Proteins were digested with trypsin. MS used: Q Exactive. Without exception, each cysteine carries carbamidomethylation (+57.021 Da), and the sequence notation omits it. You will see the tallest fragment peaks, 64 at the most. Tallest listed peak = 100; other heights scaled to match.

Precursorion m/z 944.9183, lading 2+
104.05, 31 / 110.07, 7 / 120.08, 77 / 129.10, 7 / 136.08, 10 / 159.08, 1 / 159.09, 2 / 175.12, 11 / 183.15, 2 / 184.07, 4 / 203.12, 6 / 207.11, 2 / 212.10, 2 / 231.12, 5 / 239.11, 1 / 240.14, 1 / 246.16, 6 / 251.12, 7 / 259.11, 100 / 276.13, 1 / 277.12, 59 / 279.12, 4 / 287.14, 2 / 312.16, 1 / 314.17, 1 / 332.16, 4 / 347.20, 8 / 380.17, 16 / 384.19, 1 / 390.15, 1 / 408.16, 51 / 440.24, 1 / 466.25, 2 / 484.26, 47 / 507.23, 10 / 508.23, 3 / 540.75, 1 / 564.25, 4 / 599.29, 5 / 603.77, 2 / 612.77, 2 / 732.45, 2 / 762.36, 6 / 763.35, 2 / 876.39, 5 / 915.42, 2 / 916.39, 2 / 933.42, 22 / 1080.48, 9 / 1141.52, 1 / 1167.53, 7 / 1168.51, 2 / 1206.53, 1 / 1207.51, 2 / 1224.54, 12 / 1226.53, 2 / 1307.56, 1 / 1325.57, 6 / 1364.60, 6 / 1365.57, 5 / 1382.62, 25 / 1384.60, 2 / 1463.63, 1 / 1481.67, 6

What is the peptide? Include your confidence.
* [Acetyl]-SFMVGTGSFGNYDHTAR: 0.99

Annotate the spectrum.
{"259.11": "b2-H2O", "120.08": "Imm-F", "277.12": "b2", "408.16": "b3", "484.26": "y4", "104.05": "Imm-M", "1382.62": "y13", "933.42": "y8", "380.17": "a3", "1224.54": "y11", "175.12": "y1", "136.08": "Imm-Y", "507.23": "b4", "1080.48": "y9", "347.20": "y3", "110.07": "Imm-H", "1167.53": "y10", "251.12": "int(FM-CO)", "762.36": "y6", "1364.60": "y13-H2O", "1481.67": "y14", "246.16": "y2", "203.12": "int(MV-CO)", "1325.57": "y12", "231.12": "int(MV)", "599.29": "y5", "1365.57": "y13-NH3", "876.39": "y7", "279.12": "int(FM)", "564.25": "b5", "466.25": "y4-H2O", "612.77": "y11++", "1207.51": "y11-NH3", "916.39": "y8-NH3", "603.77": "y11-H2O++", "915.42": "y8-H2O", "1206.53": "y11-H2O", "239.11": "int(HT)", "540.75": "y9++", "390.15": "b3-H2O", "1307.56": "y12-H2O", "159.08": "int(GT)"}

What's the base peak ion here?
For m/z 259.11, the assignment is b2-H2O: the first 2 residues (SF), charge 1+ after loss of water.

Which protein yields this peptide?
ABC transporter CDR4 (NCU05591, Q7S6X2), residues 2 to 18.